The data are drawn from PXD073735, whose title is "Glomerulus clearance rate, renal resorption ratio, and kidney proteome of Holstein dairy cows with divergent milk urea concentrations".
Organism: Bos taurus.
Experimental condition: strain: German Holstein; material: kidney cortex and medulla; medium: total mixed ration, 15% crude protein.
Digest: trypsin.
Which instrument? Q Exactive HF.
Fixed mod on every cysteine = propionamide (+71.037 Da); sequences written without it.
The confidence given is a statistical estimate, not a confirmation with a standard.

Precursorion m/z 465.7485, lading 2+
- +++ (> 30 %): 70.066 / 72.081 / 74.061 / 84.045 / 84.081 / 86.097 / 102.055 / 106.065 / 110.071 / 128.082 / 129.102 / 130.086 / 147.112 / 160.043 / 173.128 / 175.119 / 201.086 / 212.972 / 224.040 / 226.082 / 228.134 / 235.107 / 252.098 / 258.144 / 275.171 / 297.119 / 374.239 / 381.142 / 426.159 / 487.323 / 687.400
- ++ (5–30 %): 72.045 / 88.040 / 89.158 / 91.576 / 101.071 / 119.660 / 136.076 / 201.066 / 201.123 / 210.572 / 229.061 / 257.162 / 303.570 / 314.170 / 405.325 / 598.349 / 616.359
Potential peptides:
1. ENAELVQK, 99%
Modified residues: none
Monoisotopic mass: 929.4818 Da
Error: +0.7 ppm
Backbone bonds with an ion: 6 of 7
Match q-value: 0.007
Source protein: Transport and Golgi organization protein 1 homolog (MIA3, Q0VC16)
Residues: 1223-1230
Measured neutral mass: 929.482 Da
Stretches of unproven order: E1-N2
Interpreted peaks: 72.081 immonium V; 84.045 immonium E-H2O; 84.081 immonium K-NH3; 86.097 immonium L/I; 101.071 immonium Q; 102.055 a1; 129.102 y1-H2O; 130.086 y1-NH3; 147.112 y1; 226.082 b2-H2O; 257.162 y2-H2O; 258.144 y2-NH3; 275.171 y2; 297.119 b3-H2O; 314.170 int. AEL; 374.239 y3; 426.159 b4-H2O; 487.323 y4; 598.349 y5-H2O; 616.359 y5; 687.400 y6